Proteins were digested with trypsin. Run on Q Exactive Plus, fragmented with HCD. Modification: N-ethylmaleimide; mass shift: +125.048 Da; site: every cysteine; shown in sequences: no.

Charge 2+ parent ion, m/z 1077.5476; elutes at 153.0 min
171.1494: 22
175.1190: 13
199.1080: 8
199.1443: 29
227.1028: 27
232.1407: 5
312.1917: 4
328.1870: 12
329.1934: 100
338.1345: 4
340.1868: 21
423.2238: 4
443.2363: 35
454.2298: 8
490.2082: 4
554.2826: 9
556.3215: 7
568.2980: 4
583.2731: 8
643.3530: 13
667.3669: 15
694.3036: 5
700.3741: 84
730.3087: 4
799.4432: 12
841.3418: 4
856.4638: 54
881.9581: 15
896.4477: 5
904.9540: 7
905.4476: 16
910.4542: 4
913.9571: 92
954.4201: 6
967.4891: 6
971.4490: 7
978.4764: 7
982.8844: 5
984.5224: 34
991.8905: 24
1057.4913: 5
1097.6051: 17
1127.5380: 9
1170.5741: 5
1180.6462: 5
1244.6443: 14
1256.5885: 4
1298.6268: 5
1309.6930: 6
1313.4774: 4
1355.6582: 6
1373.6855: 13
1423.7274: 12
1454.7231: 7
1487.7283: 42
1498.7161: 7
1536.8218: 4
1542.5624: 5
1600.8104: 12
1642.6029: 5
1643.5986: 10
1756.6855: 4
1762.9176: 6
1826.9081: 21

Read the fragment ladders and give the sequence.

Neutral mass 2153.081 Da (precursor m/z 1077.5476, 2+).

y series, read from the C-terminus, starting from water plus a proton (19.018):
y1 175.1190: +156.1012 = R
y2 232.1407: +57.0217 = G
y3 329.1934: +97.0527 = P
y4 443.2363: +114.0429 = N
y5 556.3215: +113.0852 = L/I
y6 643.3530: +87.0315 = S
y7 700.3741: +57.0211 = G
y8 799.4432: +99.0691 = V
y9 856.4638: +57.0206 = G
y10 984.5224: +128.0586 = Q
y11 1097.6051: +113.0827 = L/I
y12 1244.6443: +147.0392 = M(+15.99)
y13 1373.6855: +129.0412 = E
y14 1487.7283: +114.0428 = N
y15 1600.8104: +113.0821 = L/I
y17 1826.9081: +226.0977 = a gap consistent with E + P
Going from the last y ion to the whole peptide (MH+): 327.18 = a stretch that the mass alone does not identify

Here is the b series, read from the N-terminus and starting from a proton (1.007):
b2 199.1443: +198.1370 = maybe V + V
b3 328.1870: +129.0427 = E
b5 554.2826: +226.0956 = a gap consistent with E + P
b6 667.3669: +113.0843 = L/I
b8 910.4542: +243.0873 = a gap consistent with D + Q, or E + N, or G + W
b9 1057.4913: +147.0371 = M(+15.99)
b10 1170.5741: +113.0828 = L/I
b11 1298.6268: +128.0527 = Q
b12 1355.6582: +57.0314 = G
b13 1454.7231: +99.0649 = V

From these steps alone: [198.1370]E[226.0956]LNEM(ox)LQGVGSLNPGR. Each L may be isoleucine.

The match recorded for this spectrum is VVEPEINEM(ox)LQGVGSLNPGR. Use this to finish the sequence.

- VV: calculated 198.137, observed 198.1370
- PE: calculated 226.095, observed 226.0956
Peptide mass: 2153.079 Da (calculated).

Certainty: 99%
Fragment matches: 171.1494 is a2+, 175.1190 is y1+, 199.1080 is internal-EP-CO, 199.1443 is b2+, 227.1028 is internal-EP, 232.1407 is y2+, 328.1870 is b3+, 329.1934 is y3+, 340.1868 is internal-PEI, 443.2363 is y4+, 454.2298 is internal-PEIN, 554.2826 is b5+, 556.3215 is y5+, 583.2731 is internal-PEINE, 643.3530 is y6+, 667.3669 is b6+, 700.3741 is y7+, 730.3087 is internal-PEINEM(ox), 799.4432 is y8+, 856.4638 is y9+, 881.9581 is y17-CH4SO++, 904.9540 is y17-H2O++, 905.4476 is y17-NH3++, 910.4542 is b8+, 913.9571 is y17++, 967.4891 is y10-NH3+, 978.4764 is y18++, 984.5224 is y10+, 1057.4913 is b9+, 1097.6051 is y11+, 1170.5741 is b10+, 1180.6462 is y12-CH4SO+, 1244.6443 is y12+, 1298.6268 is b11+, 1309.6930 is y13-CH4SO+, 1355.6582 is b12+, 1373.6855 is y13+, 1423.7274 is y14-CH4SO+, 1454.7231 is b13+, 1487.7283 is y14+, 1536.8218 is y15-CH4SO+, 1600.8104 is y15+, 1762.9176 is y17-CH4SO+, 1826.9081 is y17+